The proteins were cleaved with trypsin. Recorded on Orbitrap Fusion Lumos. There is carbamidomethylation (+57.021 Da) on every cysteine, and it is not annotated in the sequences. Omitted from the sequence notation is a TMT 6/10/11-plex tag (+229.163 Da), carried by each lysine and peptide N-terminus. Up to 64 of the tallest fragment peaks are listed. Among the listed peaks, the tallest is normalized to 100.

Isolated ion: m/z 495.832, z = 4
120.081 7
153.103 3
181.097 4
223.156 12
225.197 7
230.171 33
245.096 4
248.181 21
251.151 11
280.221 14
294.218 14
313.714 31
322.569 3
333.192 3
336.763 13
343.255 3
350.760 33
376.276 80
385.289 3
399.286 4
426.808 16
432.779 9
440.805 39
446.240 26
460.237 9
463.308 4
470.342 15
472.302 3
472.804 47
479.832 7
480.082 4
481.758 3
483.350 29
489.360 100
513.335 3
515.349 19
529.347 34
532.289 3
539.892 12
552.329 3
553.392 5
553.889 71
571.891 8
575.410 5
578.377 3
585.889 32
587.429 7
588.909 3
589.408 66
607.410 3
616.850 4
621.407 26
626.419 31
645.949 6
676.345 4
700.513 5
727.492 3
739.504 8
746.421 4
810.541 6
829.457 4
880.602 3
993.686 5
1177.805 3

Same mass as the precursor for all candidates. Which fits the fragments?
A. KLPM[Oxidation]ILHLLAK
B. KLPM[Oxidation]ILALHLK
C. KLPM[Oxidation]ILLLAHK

B = KLPM[Oxidation]ILALHLK. Matched ions (b and y): 10 for A, 15 for B and 11 for C.

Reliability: firm, 99%
Fragment matches: 376.276 = y1, 489.360 = y2, 626.419 = y3, 313.714 = y3(2+), 739.504 = y4, 810.541 = y5, 587.429 = b1, 294.218 = b1(2+), 700.513 = b2, 350.760 = b2(2+), 399.286 = b3(2+), 472.804 = b4(2+), 529.347 = b5(2+), 585.889 = b6(2+), 621.407 = b7(2+), 880.602 = b4-CH4SO, 993.686 = b5-CH4SO, 1177.805 = b7-CH4SO, 479.832 = p-CH4SO(4+), 223.156 = internal LH-CO, 245.096 = internal PM[Oxidation], 251.151 = internal LH, 230.171 = intact tag, 480.082 = p-CH4SO(4+) iso1